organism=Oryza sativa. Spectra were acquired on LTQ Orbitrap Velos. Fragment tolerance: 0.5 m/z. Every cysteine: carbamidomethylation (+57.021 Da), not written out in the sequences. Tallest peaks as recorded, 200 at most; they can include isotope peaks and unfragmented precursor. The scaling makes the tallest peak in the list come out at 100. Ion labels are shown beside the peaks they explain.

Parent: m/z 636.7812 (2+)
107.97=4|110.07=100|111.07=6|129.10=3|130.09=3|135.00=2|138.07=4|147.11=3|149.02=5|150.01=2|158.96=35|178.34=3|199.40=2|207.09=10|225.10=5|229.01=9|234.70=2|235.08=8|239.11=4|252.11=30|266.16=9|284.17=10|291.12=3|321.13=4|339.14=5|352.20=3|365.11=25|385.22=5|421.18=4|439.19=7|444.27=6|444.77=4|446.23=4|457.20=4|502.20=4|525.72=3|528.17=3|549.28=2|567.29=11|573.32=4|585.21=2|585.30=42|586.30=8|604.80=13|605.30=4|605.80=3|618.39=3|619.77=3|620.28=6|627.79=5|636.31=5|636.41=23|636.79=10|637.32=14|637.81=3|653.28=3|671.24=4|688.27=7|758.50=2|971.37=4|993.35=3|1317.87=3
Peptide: unidentified
Precursor neutral mass: 1271.548 Da